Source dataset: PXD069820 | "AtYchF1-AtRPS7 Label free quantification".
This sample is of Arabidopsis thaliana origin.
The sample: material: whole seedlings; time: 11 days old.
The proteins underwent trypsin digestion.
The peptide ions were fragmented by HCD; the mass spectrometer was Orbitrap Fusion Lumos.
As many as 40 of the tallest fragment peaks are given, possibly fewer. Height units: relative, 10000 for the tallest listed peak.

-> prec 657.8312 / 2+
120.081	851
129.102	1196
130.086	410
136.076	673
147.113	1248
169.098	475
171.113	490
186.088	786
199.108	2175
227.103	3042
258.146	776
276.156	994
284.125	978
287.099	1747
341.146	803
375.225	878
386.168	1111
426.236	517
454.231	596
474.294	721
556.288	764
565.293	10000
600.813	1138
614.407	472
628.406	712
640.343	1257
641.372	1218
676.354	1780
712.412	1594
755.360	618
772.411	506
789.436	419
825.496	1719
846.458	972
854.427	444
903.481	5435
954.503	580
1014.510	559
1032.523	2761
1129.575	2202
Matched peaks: 147.113 [y1 +K], 276.156 [y2 +E], 375.225 [y3 +V], 474.294 [y4 +V], 676.354 [y6 +SD], 789.436 [y7 +I], 846.458 [y8 +G], 903.481 [y9 +G], 1032.523 [y10 +E], 1129.575 [y11 +P], 565.293 [y11^2+], 600.813 [y12^2+ +A], 186.088 [b2 +(carb)-AA], 129.102 [y1-H2O], 130.086 [y1-NH3], 258.146 [y2-H2O], 772.411 [y7-NH3], 1014.510 [y10-H2O], 556.288 [y11-H2O^2+], 169.098 [int(AP)], 171.113 [int(GI)], 199.108 [int(PE-CO)], 227.103 [int(PE)], 284.125 [int(PEG)], 341.146 [int(PEGG)], 454.231 [int(PEGGI)]
Top hit: (carb)-AAPEGGISDVVEK
Match confidence: high, 85%
Molecular formula: C55H91N15O22 | Monoisotopic mass: 1313.6463 Da | Matched intensity: 76% | Backbone bonds with an ion: 11 of 12 | Measured neutral mass: 1313.648 Da